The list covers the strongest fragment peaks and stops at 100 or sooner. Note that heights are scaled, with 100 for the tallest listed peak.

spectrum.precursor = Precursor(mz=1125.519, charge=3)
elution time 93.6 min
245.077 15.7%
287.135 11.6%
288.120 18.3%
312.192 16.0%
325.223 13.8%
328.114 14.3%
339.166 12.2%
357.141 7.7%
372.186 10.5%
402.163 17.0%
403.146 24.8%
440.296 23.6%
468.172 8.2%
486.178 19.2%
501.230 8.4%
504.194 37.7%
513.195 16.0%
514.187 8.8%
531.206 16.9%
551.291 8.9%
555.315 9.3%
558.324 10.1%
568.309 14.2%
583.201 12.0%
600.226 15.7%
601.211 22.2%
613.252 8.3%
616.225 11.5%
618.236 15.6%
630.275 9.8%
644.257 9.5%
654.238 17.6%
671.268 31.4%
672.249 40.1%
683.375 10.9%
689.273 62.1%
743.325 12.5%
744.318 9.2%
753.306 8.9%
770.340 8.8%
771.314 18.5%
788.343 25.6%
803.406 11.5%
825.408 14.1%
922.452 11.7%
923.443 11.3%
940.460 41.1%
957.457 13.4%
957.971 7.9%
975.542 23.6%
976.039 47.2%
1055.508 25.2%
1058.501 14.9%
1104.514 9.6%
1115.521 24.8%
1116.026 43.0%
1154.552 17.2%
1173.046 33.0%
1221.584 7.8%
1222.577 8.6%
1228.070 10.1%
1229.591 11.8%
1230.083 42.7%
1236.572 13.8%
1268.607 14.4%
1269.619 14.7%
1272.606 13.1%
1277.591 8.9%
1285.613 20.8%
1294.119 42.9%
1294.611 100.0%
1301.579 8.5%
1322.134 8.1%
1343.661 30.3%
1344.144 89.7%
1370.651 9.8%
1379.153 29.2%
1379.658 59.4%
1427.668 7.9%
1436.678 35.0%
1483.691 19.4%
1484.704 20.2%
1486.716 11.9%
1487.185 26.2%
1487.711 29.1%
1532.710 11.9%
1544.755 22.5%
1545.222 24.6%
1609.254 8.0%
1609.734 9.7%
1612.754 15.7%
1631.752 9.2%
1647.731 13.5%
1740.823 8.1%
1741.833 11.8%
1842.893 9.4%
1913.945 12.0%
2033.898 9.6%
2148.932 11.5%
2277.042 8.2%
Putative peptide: SAEDTNAVELDSTEATKESQNVDQEQDKPVP (prob. 99%)
Modified residues: none | Calculated monoisotopic mass: 3373.5281 Da | Intensity explained: 58% | Bonds covered: 20 of 30 | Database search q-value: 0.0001
Peak assignments: ED internal (245.077); TNA internal (287.135); b3 (288.120); y3 (312.192); KPV internal (325.223); QDK internal (372.186); DTNA internal (402.163); b4 (403.146); y4 (440.296); b5-H2O (486.178); EQDK internal (501.230); b5 (504.194); y5 (555.315); b6-H2O (600.226); b6-NH3 (601.211); b6 (618.236); b7-H2O (671.268); b7-NH3 (672.249); y6 (683.375); b7 (689.273); b8-H2O (770.340); b8-NH3 (771.314); b8 (788.343); y8-H2O (922.452); y8-NH3 (923.443); y8 (940.460); y9 (1055.508); y20++ (1115.521); y20++ isotope (1116.026); y10 (1154.552); y21++ (1173.046); y22++ (1229.591); y11 (1268.607); y11 isotope (1269.619); y23-NH3++ (1285.613); y23++ (1294.119); y23++ isotope (1294.611); y24++ (1343.661); y25-NH3++ (1370.651); y25++ (1379.153); y12-NH3 (1379.658); y26-NH3++ (1427.668); y13 (1483.691); y13 isotope (1484.704); y27++ (1486.716); y14 (1612.754); y15 (1740.823); y15 isotope (1741.833)

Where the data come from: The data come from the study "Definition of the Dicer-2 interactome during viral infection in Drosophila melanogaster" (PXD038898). Origin (species): Drosophila melanogaster. Sample details: material: whole adult flies; extract: anti-GFP immunoprecipitate. The enzyme used for digestion was trypsin. These spectra were measured on Q Exactive.